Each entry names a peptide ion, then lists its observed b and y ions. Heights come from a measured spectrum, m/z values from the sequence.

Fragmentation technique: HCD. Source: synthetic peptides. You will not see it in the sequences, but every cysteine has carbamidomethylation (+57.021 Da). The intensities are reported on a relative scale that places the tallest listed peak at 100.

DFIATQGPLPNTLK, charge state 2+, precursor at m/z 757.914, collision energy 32
- 147.113 12 y1+
- 260.197 8 y2+
- 263.103 98 b2+
- 361.245 11 y3+
- 376.187 52 b3+
- 447.224 17 b4+
- 475.287 9 y4+
- 548.271 7 b5+
- 572.340 100 y5+
- 782.477 40 y7+
- 839.499 89 y8+
- 967.557 16 y9+
- 1068.605 41 y10+
- 1139.642 51 y11+
- 1252.726 5 y12+

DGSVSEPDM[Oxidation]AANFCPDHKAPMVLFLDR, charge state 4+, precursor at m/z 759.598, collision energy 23
- 173.056 4 b2+
- 175.119 4 y1+
- 260.088 21 b3+
- 359.156 7 b4+
- 403.230 1 y3+
- 446.188 3 b5+
- 495.776 1 y8++
- 550.298 2 y4+
- 575.231 4 b6+
- 595.342 3 y10++
- 663.382 4 y5+
- 663.871 6 y11++
- 721.385 1 y12++
- 769.911 7 y13++
- 788.703 2 y20+++
- 821.054 100 y21+++
- 849.926 4 y14++
- 893.078 35 y23+++
- 923.461 4 y15++
- 926.101 7 y24+++
- 980.482 8 y16++
- 990.544 4 y8+
- 1016.001 3 y17++
- 1051.519 3 y18++
- 1061.581 2 y9+
- 1231.077 4 y21++

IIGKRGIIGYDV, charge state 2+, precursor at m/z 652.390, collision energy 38
- 118.086 30 y1+
- 227.175 31 b2+
- 233.113 100 y2+
- 284.197 5 b3+
- 313.211 3 b6++
- 369.753 10 b7++
- 396.177 6 y3+
- 412.292 27 b4+
- 426.295 3 b8++
- 453.198 2 y4+
- 454.806 2 b9++
- 536.337 4 b10++
- 539.306 3 y10++
- 566.282 3 y5+
- 568.393 11 b5+
- 593.851 29 b11++
- 595.848 8 y11++
- 625.414 55 b6+
- 738.498 46 b7+
- 851.583 29 b8+
- 892.489 8 y8+
- 908.604 39 b9+
- 1020.584 4 y9+
- 1071.667 16 b10+
- 1077.605 90 y10+
- 1186.694 27 b11+
- 1190.689 17 y11+

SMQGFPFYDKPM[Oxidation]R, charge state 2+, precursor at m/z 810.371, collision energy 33
- 175.119 11 y1+
- 219.080 19 b2+
- 347.138 15 b3+
- 404.160 46 b4+
- 419.207 22 y3+
- 486.734 2 y7++
- 535.260 33 y8++
- 547.302 37 y4+
- 551.228 8 b5+
- 608.795 9 y9++
- 637.305 4 y10++
- 648.281 2 b6+
- 662.329 12 y5+
- 701.335 4 y11++
- 825.392 12 y6+
- 972.461 8 y7+
- 1069.514 100 y8+
- 1216.582 5 y9+
- 1273.603 17 y10+
- 1401.662 5 y11+

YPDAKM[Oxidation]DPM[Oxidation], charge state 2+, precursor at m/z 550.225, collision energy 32
- 166.053 13 y1+
- 261.123 9 b2+
- 263.106 100 y2+
- 362.654 1 y6++
- 376.150 6 b3+
- 378.133 4 y3+
- 420.167 1 y7++
- 447.187 3 b4+
- 467.702 2 b8++
- 468.694 90 y8++
- 525.168 4 y4+
- 575.282 5 b5+
- 653.263 7 y5+
- 722.318 1 b6+
- 724.300 14 y6+
- 837.345 24 b7+
- 839.327 30 y7+
- 934.398 1 b8+
- 936.380 12 y8+

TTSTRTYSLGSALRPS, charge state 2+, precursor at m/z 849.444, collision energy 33
- 203.103 59 y2+
- 359.204 6 y3+
- 547.283 16 b5+
- 630.357 6 y6+
- 654.357 6 y12++
- 687.378 23 y7+
- 704.881 8 y13++
- 748.397 100 y14++
- 796.923 16 b15++
- 800.462 14 y8+
- 887.495 21 y9+
- 1011.511 11 b9+
- 1050.558 25 y10+
- 1068.532 5 b10+
- 1151.605 31 y11+
- 1155.564 7 b11+
- 1226.601 18 b12+
- 1339.685 11 b13+